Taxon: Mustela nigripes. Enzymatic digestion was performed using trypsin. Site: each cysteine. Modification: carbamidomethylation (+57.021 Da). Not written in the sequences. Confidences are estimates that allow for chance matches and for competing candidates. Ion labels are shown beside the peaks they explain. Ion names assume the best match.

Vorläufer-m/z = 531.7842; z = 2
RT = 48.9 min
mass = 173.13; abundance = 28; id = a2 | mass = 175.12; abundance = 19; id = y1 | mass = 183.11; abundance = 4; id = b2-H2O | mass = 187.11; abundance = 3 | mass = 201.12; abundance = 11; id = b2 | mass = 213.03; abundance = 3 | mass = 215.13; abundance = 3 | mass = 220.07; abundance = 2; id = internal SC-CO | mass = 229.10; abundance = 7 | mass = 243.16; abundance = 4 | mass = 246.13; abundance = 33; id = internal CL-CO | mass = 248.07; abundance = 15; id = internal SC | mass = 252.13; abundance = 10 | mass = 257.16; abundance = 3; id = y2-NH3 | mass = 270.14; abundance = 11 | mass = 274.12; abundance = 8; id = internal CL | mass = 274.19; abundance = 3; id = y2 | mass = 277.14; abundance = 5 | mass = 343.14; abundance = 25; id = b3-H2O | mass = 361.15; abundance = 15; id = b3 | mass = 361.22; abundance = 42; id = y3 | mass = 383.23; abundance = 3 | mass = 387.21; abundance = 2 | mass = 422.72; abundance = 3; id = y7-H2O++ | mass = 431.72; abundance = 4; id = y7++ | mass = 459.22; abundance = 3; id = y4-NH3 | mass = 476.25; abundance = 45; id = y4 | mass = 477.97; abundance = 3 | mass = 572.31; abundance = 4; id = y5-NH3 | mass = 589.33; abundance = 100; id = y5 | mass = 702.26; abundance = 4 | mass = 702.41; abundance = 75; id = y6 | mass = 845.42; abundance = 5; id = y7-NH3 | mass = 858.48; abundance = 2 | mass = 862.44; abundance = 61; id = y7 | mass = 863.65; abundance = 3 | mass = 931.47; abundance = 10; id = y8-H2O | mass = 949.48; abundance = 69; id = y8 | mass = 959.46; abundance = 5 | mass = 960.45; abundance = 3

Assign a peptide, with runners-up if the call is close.
LSCLLDSVR (confident)

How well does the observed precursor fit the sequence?
With a calculated m/z of 531.7842, the error comes to -0.1 ppm.